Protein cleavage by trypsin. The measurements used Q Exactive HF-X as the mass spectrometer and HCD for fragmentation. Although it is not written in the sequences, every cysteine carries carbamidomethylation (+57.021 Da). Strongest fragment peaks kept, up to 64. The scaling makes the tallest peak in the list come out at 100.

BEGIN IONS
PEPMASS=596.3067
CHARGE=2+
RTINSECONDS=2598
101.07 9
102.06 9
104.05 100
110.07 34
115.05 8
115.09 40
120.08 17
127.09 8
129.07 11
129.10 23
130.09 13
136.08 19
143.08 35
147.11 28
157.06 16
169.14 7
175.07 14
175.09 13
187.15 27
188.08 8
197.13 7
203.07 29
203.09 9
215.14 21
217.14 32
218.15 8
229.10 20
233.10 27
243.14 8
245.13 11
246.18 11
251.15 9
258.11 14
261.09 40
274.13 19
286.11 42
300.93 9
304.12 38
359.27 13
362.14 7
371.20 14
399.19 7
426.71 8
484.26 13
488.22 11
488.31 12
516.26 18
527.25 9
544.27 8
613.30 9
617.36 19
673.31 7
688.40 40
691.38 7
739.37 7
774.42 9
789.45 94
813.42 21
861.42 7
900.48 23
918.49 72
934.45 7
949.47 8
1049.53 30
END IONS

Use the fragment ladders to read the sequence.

The precursor ion at m/z 596.3067 carries charge 2+, so its neutral mass is 1190.599 Da.

The y ions, taken from the C-terminus, build up from water plus a proton (19.018):
y1 147.11: +128.09 = K
y2 246.18: +99.07 = V
y3 359.27: +113.09 = L/I
y4 488.31: +129.04 = E
y5 617.36: +129.05 = E
y6 688.40: +71.04 = A
y7 789.45: +101.05 = T
y8 918.49: +129.04 = E
y9 1049.53: +131.04 = M
Remaining mass between the last y ion and MH+: 142.08 = a gap consistent with A + A

b series, N-terminal residue first, counted from a proton (1.007):
b2 143.08: +142.07 = a gap consistent with A + A
b3 274.13: +131.05 = M

Combined: [142.07]METAEELVK. These steps give only the mass of each gap. L is written for L/I.

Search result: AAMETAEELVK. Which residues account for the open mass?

The gap of 142.07 is AA, calculated 142.074.
The whole peptide comes to 1190.585 Da, against 1190.599 measured.

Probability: 0.99
Peak labels: immonium E = 102.06; immonium M = 104.05; a2 = 115.09; y1-H2O = 129.10; y1-NH3 = 130.09; b2 = 143.08; y1 = 147.11; internal-AM-CO = 175.09; internal-AM = 203.09; internal-EL-CO = 215.14; internal-ME-CO = 233.10; internal-EL = 243.14; y2 = 246.18; internal-ME = 261.09; b3 = 274.13; y3 = 359.27; y4 = 488.31; y9-H2O^2+ = 516.26; y5 = 617.36; y6 = 688.40; y7 = 789.45; y8-H2O = 900.48; y8 = 918.49; y9 = 1049.53
Looks chimeric with: SDTIPFNEIHNSNVSLEHEAK, 4+, precursor 596.05. Ions: b2 = 203.07; y2 = 218.15; b3 = 304.12; y4 = 484.26; y5 = 613.30; y7 = 813.42